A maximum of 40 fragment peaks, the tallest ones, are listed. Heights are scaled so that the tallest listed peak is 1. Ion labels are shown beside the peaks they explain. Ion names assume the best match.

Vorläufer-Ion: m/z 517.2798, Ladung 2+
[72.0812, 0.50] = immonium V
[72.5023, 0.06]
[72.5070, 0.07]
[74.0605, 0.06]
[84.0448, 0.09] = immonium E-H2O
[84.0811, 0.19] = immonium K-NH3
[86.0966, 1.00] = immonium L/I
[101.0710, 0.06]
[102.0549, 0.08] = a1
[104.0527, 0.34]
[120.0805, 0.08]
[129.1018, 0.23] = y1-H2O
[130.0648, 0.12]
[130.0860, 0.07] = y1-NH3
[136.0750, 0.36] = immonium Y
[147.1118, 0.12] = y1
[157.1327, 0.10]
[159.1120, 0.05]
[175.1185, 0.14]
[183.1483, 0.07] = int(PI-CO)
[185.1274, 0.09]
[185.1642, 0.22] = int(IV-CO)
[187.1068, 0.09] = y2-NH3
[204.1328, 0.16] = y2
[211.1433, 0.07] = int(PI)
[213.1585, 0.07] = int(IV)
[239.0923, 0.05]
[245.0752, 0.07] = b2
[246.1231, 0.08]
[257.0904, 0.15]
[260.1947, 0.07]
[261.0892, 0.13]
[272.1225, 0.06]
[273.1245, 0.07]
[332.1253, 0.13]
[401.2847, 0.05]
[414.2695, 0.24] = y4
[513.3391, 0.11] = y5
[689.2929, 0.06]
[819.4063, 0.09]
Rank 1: EDYIVPIGK
Conf.: almost certain, 99%
Elemental formula: C48H76N10O15; Neutral mass: 1032.545 Da; Residues whose order the peaks leave open: E1-D2, Y3-I4, P6-I7

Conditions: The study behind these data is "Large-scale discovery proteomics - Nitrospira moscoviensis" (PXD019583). Material from Nitrospira moscoviensis was analysed. Recorded for this sample: run type: fraction series; strain: M-1; genome: NZ_CP011801.1; material: cells; medium: NOB mineral salts medium with nitrite; setting: membrane bioreactor, steady state; extract: soluble protein fraction, high pH reversed-phase fractionated; fraction: high pH fraction 3. Protein cleavage by trypsin. Spectrometer: Q Exactive.